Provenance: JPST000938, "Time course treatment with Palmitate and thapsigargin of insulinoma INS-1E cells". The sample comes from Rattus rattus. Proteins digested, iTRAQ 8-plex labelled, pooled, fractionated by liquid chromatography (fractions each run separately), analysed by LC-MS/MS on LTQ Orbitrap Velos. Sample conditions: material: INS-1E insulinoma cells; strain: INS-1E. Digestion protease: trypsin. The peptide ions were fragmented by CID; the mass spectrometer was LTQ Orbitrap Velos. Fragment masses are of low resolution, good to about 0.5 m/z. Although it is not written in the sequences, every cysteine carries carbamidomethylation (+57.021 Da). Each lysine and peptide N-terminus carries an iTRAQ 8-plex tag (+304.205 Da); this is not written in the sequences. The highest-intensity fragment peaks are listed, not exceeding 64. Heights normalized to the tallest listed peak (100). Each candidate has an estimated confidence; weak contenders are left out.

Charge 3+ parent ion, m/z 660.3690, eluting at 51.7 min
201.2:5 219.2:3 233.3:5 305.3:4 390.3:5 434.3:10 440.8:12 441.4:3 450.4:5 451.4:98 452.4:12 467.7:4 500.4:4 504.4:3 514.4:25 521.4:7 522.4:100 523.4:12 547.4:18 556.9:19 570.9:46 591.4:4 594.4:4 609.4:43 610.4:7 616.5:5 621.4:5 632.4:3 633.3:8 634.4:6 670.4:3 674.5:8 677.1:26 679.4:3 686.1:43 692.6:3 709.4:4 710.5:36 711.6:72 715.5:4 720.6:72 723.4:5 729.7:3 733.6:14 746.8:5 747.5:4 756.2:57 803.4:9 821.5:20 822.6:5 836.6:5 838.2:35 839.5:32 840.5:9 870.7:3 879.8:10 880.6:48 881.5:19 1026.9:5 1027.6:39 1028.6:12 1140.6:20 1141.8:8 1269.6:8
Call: ELSVM[+15.9949]FIETSAK (firm, 99%)
Formula: C74[13C]14H147N19[15N]2O27S | Share of listed intensity explained: 76% | Bond coverage: 10 of 11 | Protein match: RAB6B, member RAS oncogene family (Rab6b, A0ABK0LP34) | Observed mass: 1978.085 Da
Peak identities:
451.4 y1
522.4 y2
609.4 y3
305.3 y3 2+
710.5 y4
839.5 y5
434.3 b1
547.4 b2
733.6 b4
880.6 b5
440.8 b5 2+
1027.6 b6
514.4 b6 2+
1140.6 b7
570.9 b7 2+
1269.6 b8
686.1 b9 2+
729.7 b10 2+
504.4 y2-H2O
591.4 y3-H2O
821.5 y5-H2O
715.5 b4-H2O
677.1 b9-H2O 2+
720.6 b10-H2O 2+
756.2 b11-H2O 2+
452.4 y1 iso1
523.4 y2 iso1
610.4 y3 iso1
822.6 y5-H2O iso1
840.5 y5 iso1
881.5 b5 iso1
1028.6 b6 iso1
1141.8 b7 iso1